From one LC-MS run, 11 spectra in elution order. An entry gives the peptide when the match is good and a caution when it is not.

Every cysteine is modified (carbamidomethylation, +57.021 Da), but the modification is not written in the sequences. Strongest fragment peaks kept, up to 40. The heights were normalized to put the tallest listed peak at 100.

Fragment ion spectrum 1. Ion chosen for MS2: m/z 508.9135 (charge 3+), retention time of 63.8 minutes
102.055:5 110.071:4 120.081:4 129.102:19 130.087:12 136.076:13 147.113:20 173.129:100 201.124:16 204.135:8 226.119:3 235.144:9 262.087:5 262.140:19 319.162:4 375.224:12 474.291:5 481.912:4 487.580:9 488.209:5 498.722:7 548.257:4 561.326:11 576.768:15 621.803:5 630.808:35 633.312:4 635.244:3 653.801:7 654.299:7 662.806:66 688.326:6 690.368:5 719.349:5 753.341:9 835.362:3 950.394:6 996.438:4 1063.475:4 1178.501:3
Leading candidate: SLSREDM(ox)ESVLDK - high, 99%
Peak identities: 102.06 [imm. E], 129.10 [y1-H2O], 130.09 [y1-NH3], 147.11 [y1], 173.13 [a2], 201.12 [b2], 262.14 [y2], 375.22 [y3], 474.29 [y4], 487.58 [p-CH4SO+++], 488.21 [int(SRED)], 561.33 [y5], 630.81 [y11-CH4SO++], 653.80 [y11-H2O++], 654.30 [y11-NH3++], 662.81 [y11++], 688.33 [b6], 690.37 [y6], 719.35 [y12++], 835.36 [b7]

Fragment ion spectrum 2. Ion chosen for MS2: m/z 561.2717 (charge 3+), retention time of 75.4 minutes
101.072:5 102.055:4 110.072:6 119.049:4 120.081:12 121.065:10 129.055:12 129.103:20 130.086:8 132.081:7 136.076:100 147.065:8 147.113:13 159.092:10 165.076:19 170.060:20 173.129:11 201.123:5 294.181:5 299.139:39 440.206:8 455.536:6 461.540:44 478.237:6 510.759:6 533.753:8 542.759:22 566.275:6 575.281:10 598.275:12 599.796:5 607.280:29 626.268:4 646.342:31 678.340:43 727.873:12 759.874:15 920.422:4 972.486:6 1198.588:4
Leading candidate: YYGAQTVRSTM(ox)NFK - fairly high, 90%
Peak identities: 101.07 [imm. Q], 120.08 [imm. F], 129.10 [y1-H2O], 130.09 [y1-NH3], 136.08 [imm. Y], 147.11 [y1], 294.18 [y2], 299.14 [a2], 646.34 [y12-CH4SO++], 678.34 [y12++], 727.87 [y13-CH4SO++], 759.87 [y13++]

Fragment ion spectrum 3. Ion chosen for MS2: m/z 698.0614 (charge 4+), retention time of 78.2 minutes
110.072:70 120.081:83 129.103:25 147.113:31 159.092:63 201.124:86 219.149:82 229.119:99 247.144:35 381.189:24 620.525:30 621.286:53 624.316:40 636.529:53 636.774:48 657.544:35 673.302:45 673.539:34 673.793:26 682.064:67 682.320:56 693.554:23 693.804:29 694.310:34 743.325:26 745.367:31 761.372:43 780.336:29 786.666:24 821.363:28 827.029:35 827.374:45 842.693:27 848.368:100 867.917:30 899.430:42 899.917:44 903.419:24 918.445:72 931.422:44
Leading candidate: VFWENHDPTQGM(ox)RQGNDHGTQYR - low, 60%
Peak identities: 110.07 [imm. H], 120.08 [imm. F], 159.09 [imm. W], 219.15 [a2], 247.14 [b2], 381.19 [y6++], 621.29 [y16+++], 624.32 [y5], 636.53 [y21++++], 636.77 [y21++++ isotope], 682.06 [p-CH4SO++++], 682.32 [p-CH4SO++++ isotope], 693.55 [p-H2O++++], 693.80 [p-NH3++++], 743.33 [y19+++], 761.37 [y6], 848.37 [y21+++], 899.43 [y16-CH4SO++], 931.42 [y16++]

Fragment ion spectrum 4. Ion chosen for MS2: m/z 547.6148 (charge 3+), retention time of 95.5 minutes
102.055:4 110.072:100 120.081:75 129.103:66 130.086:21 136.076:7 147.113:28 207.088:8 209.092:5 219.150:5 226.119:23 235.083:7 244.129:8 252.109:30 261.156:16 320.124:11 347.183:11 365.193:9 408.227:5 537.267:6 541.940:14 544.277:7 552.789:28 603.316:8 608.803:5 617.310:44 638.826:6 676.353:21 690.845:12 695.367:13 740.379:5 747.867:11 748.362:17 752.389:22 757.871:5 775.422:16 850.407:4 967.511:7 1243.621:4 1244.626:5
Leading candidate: HNLHLRFADEFNK - high, 99%
Peak identities: 102.06 [imm. E], 110.07 [imm. H], 120.08 [imm. F], 129.10 [y1-H2O], 130.09 [y1-NH3], 147.11 [y1], 235.08 [b2-NH3], 244.13 [y2-NH3], 252.11 [b2], 261.16 [y2], 347.18 [b3-H2O], 365.19 [b3], 408.23 [y3], 537.27 [y4], 541.94 [p-NH3+++], 544.28 [b9-NH3++], 552.79 [b9++], 608.80 [b10-NH3++], 617.31 [b10++], 638.83 [y10++], 690.85 [b11++], 695.37 [y11++], 747.87 [b12++], 748.36 [b12++ isotope], 752.39 [y12++]

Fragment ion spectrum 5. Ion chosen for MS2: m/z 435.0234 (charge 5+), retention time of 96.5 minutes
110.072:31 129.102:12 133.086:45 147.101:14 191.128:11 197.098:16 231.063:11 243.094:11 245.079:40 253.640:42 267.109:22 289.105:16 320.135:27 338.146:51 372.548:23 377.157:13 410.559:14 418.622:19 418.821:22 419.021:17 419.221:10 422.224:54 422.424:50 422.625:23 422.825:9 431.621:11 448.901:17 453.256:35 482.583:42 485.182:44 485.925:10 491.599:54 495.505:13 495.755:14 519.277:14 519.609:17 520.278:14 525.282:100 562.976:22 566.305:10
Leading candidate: HEAM(ox)ITDLEERLRREEK - fairly high, 90%
Peak identities: 110.07 [imm. H], 129.10 [y1-H2O], 243.09 [b4++], 267.11 [b2], 320.14 [b3-H2O], 338.15 [b3], 372.55 [y8+++], 422.22 [p-CH4SO^5], 422.42 [p-CH4SO^5 isotope], 422.63 [p-CH4SO^5 2nd isotope], 422.83 [p-CH4SO^5 3rd isotope], 431.62 [p-NH3^5], 453.26 [y10+++], 485.18 [b4], 491.60 [y11+++], 525.28 [y12+++], 562.98 [y13+++]

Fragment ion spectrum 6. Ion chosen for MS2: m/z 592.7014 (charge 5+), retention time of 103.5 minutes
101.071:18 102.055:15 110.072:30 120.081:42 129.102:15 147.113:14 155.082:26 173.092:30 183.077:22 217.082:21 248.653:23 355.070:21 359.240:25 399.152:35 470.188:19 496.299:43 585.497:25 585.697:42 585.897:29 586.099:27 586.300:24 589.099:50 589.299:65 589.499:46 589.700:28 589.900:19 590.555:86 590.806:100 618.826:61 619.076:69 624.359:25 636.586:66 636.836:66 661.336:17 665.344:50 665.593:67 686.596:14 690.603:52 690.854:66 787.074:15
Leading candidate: EATDAIGHLDRQQREDITQSAQHALR - low, 60%
Peak identities: 101.07 [imm. Q], 102.06 [a1], 110.07 [imm. H], 173.09 [a2], 183.08 [b2-H2O], 248.65 [y4++], 359.24 [y3], 399.15 [b4-H2O], 470.19 [b5-H2O], 496.30 [y4], 589.10 [p-H2O^5], 589.30 [p-NH3^5], 589.50 [p-NH3^5 isotope], 589.70 [p-NH3^5 2nd isotope], 589.90 [p-NH3^5 3rd isotope], 624.36 [y5], 787.07 [y20+++]

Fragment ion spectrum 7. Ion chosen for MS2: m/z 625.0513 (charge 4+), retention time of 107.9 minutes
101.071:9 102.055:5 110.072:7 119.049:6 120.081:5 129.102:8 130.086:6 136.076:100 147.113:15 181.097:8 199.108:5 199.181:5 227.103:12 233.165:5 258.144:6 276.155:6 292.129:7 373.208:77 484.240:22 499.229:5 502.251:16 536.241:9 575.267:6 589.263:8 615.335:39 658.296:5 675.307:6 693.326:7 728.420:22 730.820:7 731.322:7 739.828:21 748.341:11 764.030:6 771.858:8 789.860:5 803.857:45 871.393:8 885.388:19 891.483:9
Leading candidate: YQM(ox)TRTGWHATEQYLIEPEK - high, 99%
Peak identities: 101.07 [imm. Q], 102.06 [imm. E], 110.07 [imm. H], 129.10 [y1-H2O], 130.09 [y1-NH3], 136.08 [imm. Y], 147.11 [y1], 199.11 [int(EP-CO)], 227.10 [int(EP)], 258.14 [y2-H2O], 276.16 [y2], 292.13 [b2], 373.21 [y3], 484.24 [y4-H2O], 502.25 [y4], 536.24 [b13+++], 589.26 [b9++], 615.34 [y5], 675.31 [b11++], 728.42 [y6], 730.82 [b12-H2O++], 731.32 [b12-NH3++], 739.83 [b12++], 803.86 [b13++], 885.39 [b14++], 891.48 [y7]

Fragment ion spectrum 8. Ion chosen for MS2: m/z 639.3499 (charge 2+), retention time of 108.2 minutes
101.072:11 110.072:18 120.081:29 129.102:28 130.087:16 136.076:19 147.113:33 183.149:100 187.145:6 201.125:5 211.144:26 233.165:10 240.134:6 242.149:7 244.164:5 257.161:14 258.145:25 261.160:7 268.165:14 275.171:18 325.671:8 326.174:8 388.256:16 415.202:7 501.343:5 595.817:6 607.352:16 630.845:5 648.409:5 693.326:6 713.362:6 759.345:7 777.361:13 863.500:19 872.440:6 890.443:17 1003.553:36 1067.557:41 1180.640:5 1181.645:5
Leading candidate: PIGM(ox)GGTFIIQK - high, 99%
Peak identities: 101.07 [imm. Q], 120.08 [imm. F], 129.10 [y1-H2O], 130.09 [y1-NH3], 147.11 [y1], 183.15 [a2], 211.14 [b2], 233.17 [int(FI-CO)], 242.15 [int(IQ)], 257.16 [y2-H2O], 258.15 [y2-NH3], 261.16 [int(FI)], 268.17 [b3], 275.17 [y2], 388.26 [y3], 415.20 [b4], 501.34 [y4], 607.35 [p-CH4SO++], 648.41 [y5], 713.36 [b8-CH4SO], 759.35 [b8-H2O], 777.36 [b8], 863.50 [y8], 872.44 [b9-H2O], 890.44 [b9], 1003.55 [y10-CH4SO], 1067.56 [y10], 1180.64 [y11], 1181.65 [y11 isotope]

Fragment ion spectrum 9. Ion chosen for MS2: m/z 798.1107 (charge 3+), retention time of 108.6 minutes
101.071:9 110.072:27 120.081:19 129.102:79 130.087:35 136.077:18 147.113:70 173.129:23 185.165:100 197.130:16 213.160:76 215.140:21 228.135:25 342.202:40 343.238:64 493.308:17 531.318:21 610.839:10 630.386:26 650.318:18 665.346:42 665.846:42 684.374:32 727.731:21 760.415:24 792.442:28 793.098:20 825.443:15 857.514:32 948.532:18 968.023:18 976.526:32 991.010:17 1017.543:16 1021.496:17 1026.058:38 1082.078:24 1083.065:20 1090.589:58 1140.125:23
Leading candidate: IVEVGPRDGLQNEKNIVSTPVK - high, 99%
Peak identities: 101.07 [imm. Q], 129.10 [y1-H2O], 130.09 [y1-NH3], 147.11 [y1], 185.17 [a2], 197.13 [int(PV)], 213.16 [b2], 228.14 [int(NI)], 342.20 [b3], 343.24 [y3], 493.31 [y9++], 531.32 [y5], 630.39 [y6], 760.42 [y21+++], 792.44 [p-NH3+++], 825.44 [b15++], 857.51 [y8], 968.02 [y18-NH3++], 976.53 [y18++], 1017.54 [y19-NH3++], 1026.06 [y19++], 1082.08 [y20-NH3++], 1090.59 [y20++], 1140.13 [y21++]

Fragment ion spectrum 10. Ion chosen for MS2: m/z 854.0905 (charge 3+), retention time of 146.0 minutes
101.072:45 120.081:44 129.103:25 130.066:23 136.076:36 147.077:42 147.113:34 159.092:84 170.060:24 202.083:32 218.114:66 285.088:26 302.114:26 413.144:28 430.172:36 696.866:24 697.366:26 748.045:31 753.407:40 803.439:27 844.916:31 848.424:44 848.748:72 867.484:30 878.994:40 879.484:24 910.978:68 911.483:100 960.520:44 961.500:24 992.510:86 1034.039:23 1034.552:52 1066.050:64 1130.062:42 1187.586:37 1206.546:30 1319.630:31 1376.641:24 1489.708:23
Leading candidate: WDQFYSEVLGRPTTLSETM(ox)RK - fairly high, 90%
Peak identities: 101.07 [imm. Q], 120.08 [imm. F], 129.10 [y1-H2O], 136.08 [imm. Y], 147.11 [y1], 159.09 [imm. W], 302.11 [b2], 413.14 [b3-NH3], 430.17 [b3], 696.87 [y12++], 697.37 [y12++ isotope], 753.41 [y13++], 910.98 [y16++], 911.48 [y16++ isotope], 992.51 [y17++], 1034.04 [y18-CH4SO++], 1066.05 [y18++], 1130.06 [y19++], 1187.59 [y20++]

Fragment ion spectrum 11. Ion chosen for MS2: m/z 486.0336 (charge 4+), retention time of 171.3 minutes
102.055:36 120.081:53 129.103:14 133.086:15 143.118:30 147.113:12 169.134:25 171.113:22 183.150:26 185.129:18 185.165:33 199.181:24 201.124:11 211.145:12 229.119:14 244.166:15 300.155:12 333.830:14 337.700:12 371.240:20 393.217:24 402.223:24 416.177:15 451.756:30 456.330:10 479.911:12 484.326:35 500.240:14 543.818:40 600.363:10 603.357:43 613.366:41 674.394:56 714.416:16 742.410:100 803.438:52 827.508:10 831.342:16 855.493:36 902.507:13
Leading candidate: RLTLEELLAVEAGATRAK - high, 99%
Peak identities: 102.06 [imm. E], 129.10 [y1-H2O], 143.12 [int(AV-CO)], 147.11 [y1], 171.11 [int(AV)], 185.13 [int(LA)], 201.12 [y2-NH3], 229.12 [int(VE)], 300.16 [int(AVE)], 337.70 [y7++], 371.24 [b3], 393.22 [y8-H2O++], 402.22 [y8++], 451.76 [y9++], 456.33 [a4], 484.33 [b4], 543.82 [y11++], 600.36 [y12++], 603.36 [y6], 613.37 [b5], 674.39 [y7], 714.42 [a6], 742.41 [b6], 803.44 [y8], 855.49 [b7], 902.51 [y9]

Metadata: Sample from Homo sapiens. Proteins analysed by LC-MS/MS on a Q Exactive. Recorded for this sample: method: Q Exactive, LC-MS/MS. Proteins were proteolysed with trypsin. MS/MS fragmentation: HCD.